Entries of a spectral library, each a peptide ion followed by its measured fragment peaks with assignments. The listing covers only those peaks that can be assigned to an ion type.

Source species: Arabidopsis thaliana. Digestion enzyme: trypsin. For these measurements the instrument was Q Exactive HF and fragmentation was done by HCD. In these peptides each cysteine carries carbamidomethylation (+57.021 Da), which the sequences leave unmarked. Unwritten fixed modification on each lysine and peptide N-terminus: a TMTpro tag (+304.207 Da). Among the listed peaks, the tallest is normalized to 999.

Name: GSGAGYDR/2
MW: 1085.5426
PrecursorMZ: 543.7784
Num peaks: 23
112.087 121 imm R-NH3
136.076 198 imm Y
157.109 43 y1-H2O+
158.093 134 y1-NH3+
175.119 999 y1+
273.120 120 y2-NH3+
290.145 29 y2+
305.214 80 cleaved tag
362.236 27 b1+
436.183 37 y3-NH3+
449.267 24 b2+
493.204 35 y4-NH3+
506.291 52 b3+
510.231 39 y4+
549.332 32 a4+
577.327 88 b4+
581.269 34 y5+
621.266 23 y6-NH3+
634.348 205 b5+
638.289 54 y6+
725.322 18 y7+
797.413 42 b6+
912.432 80 b7+
Chance of being right: 0.99

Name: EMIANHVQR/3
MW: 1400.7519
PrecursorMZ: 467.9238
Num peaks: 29
101.072 81 imm Q
102.056 129 imm E
104.053 154 imm M
110.072 701 imm H
112.087 127 imm R-NH3
158.093 76 y1-NH3+
175.119 474 y1+
270.157 107 y4++
286.151 86 y2-NH3+
303.178 203 y2+
305.214 999 cleaved tag
323.147 73 ANH internal
351.177 52 NHV internal
402.246 280 y3+
406.263 244 a1+
434.257 742 b1+
537.303 110 a2+
539.306 164 y4+
565.298 547 b2+
636.324 51 y5-NH3+
650.387 48 a3+
653.352 146 y5+
678.382 167 b3+
707.356 93 y6-NH3+
724.386 226 y6+
749.419 71 b4+
837.470 58 y7+
863.464 55 b5+
968.511 54 y8+
Chance of being right: 0.99

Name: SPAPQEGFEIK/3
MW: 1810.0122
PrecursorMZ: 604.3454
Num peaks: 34
101.072 32 imm Q
102.056 71 imm E
120.081 374 imm F
169.061 13 EG-H2O internal
177.103 79 GF-CO internal
187.072 22 EG internal
198.124 47 PQ-CO internal
205.097 48 GF internal
226.119 310 PQ internal
249.124 30 FE-CO internal
258.109 26 QE internal
277.118 46 FE internal
305.214 159 cleaved tag
315.131 25 QEG internal
334.140 24 EGF internal
355.161 152 PQE internal
364.252 28 a1+
392.247 288 b1+
412.183 79 PQEG internal
451.320 666 y1+
461.305 25 a2+
489.299 16 b2+
532.342 226 a3+
542.324 14 b3-H2O+
560.337 999 b3+
564.404 250 y2+
675.437 43 y3-H2O+
693.447 110 y3+
757.455 17 a5+
785.447 56 b5+
840.517 30 y4+
897.537 35 y5+
914.490 26 b6+
971.511 48 b7+
Chance of being right: 0.99

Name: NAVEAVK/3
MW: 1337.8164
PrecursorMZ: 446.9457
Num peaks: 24
102.056 208 imm E
143.118 89 AV-CO internal
171.113 24 AV internal
173.093 40 EA-CO internal
183.077 20 EA-H2O internal
201.087 25 EA internal
229.119 15 VE internal
305.214 194 cleaved tag
391.263 29 a1+
419.257 450 b1+
434.294 17 y1-NH3+
451.320 998 y1+
462.300 197 a2+
490.295 999 b2+
550.389 190 y2+
561.369 79 a3+
589.363 331 b3+
621.426 114 y3+
690.411 37 a4+
718.408 259 b4+
732.460 25 y4-H2O+
750.468 44 y4+
761.453 15 a5+
789.443 70 b5+
Chance of being right: 0.99